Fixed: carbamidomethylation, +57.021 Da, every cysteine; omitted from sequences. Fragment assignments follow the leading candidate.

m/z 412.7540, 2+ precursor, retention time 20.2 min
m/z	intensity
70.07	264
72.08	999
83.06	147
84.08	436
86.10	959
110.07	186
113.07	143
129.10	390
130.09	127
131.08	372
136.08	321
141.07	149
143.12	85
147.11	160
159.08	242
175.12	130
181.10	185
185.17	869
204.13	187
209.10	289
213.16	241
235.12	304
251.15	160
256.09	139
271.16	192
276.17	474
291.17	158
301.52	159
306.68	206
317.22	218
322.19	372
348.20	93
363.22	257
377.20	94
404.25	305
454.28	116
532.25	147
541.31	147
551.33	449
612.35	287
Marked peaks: 147.11 is y1 | 204.13 is y2 | 291.17 is y3 | 404.25 is y4 | 541.31 is y5 | 271.16 is y5++ | 612.35 is y6 | 306.68 is y6++ | 363.22 is y7++ | 213.16 is b2 | 129.10 is y1-H2O | 130.09 is y1-NH3 | 185.17 is a2 | 209.10 is internal AH | 251.15 is internal HI | 322.19 is internal LAH | 72.08 is imm V | 84.08 is imm K-NH3 | 86.10 is imm L/I | 110.07 is imm H
Assignment: VLAHISGK (confidence 99%)
Theoretical neutral mass: 823.4916 Da; Precursor mass error: +2.3 ppm; Intensity explained: 62%; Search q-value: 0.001; Protein: Translation initiation factor IF-1 (infA, A0ABY6IA40); Residues: 33-40; Organism: Streptomyces peucetius; Precursor neutral mass: 823.493 Da; Order not fixed by the main ion series: none

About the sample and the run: The sample comes from Streptomyces peucetius subsp. caesius. Peptides were produced with trypsin as the protease. Acquisition details: instrument Q Exactive HF, fragmentation HCD.